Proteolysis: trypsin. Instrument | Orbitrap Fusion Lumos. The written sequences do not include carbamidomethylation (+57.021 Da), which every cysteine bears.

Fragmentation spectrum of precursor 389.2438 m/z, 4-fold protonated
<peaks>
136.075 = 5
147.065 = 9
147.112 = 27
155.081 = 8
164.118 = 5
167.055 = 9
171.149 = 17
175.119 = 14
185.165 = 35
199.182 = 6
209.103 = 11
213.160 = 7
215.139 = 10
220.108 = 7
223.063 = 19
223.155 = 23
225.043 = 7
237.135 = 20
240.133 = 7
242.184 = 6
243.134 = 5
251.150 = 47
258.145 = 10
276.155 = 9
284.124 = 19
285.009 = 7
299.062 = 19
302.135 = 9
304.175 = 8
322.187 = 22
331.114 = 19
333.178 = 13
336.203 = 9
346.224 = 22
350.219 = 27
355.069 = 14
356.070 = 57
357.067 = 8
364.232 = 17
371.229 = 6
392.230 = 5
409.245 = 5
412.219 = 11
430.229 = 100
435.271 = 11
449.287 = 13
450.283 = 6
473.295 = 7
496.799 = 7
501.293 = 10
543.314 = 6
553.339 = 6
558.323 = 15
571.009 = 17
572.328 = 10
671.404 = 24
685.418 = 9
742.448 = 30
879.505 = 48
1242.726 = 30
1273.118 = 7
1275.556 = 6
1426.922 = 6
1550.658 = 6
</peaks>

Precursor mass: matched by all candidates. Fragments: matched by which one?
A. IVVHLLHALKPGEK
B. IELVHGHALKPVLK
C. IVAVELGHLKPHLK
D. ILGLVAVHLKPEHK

A - IVVHLLHALKPGEK. Number of matched b and y ions: 14 for A, 2 for B, 3 for C and 2 for D.

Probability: 0.99
Peak annotations: 147.112 (y1), 185.165 (a2), 213.160 (b2), 258.145 (y2-H2O), 276.155 (y2), 284.124 (int. PGE), 322.187 (int. LHA), 333.178 (y3), 336.203 (y6 2+), 350.219 (int. VHL), 364.232 (int. HLL), 412.219 (y4-H2O), 430.229 (y4), 435.271 (int. LLHA), 449.287 (b4), 450.283 (int. HALK), 496.799 (y9 2+), 501.293 (int. HLLH), 553.339 (y10 2+), 558.323 (y5), 671.404 (y6), 742.448 (y7), 879.505 (y8), 1242.726 (y11)